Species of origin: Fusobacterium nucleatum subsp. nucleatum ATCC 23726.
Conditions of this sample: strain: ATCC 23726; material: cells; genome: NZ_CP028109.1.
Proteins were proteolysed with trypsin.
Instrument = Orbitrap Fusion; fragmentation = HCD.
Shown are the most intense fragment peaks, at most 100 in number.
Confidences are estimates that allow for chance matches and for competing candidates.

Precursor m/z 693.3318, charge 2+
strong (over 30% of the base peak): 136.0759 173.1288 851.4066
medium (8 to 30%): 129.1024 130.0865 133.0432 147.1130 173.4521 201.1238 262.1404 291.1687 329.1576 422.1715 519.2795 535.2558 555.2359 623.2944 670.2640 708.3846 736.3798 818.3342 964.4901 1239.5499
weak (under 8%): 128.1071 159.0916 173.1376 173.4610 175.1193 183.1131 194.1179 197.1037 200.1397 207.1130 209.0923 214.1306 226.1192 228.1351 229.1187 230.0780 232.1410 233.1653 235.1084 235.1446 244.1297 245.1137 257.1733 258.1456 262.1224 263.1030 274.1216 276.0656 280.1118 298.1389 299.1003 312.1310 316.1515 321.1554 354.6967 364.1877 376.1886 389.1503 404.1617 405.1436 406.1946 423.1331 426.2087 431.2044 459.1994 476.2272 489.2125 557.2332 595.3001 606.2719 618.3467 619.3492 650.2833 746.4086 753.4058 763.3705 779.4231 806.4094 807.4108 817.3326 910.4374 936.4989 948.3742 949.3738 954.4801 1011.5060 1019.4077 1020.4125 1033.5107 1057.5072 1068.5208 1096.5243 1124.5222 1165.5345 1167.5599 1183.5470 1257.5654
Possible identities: {"GRDFFLDLC[Carbamidomethyl]DK": "secure"}
PTMs: carbamidomethylation on C9
Mass error: +3.3 ppm
Bond coverage: 9 of 10
From protein: Met-10+ like-protein (HMPREF0397_0168, D5RAD3)
Species: Fusobacterium nucleatum
Observed mass: 1384.649 Da
Stretches of unproven order: G1-R2
Marked peaks:
mz,ion
147.1130,y1
262.1404,y2
422.1715,y3
535.2558,y4
650.2833,y5
763.3705,y6
910.4374,y7
1057.5072,y8
214.1306,b2
329.1576,b3
476.2272,b4
623.2944,b5
736.3798,b6
851.4066,b7
426.2087,b7++
964.4901,b8
1124.5222,b9
1239.5499,b10
129.1024,y1-H2O
130.0865,y1-NH3
244.1297,y2-H2O
245.1137,y2-NH3
404.1617,y3-H2O
405.1436,y3-NH3
197.1037,b2-NH3
312.1310,b3-NH3
459.1994,b4-NH3
606.2719,b5-NH3
595.3001,a5
708.3846,a6
936.4989,a8
1096.5243,a9
201.1238,int. LD-CO
229.1187,int. LD
235.1084,int. DF-CO
263.1030,int. DF
274.1216,int. LC[Carbamidomethyl]
276.0656,int. C[Carbamidomethyl]D
376.1886,int. FLD
389.1503,int. DLC[Carbamidomethyl]
133.0432,imm(C(cam))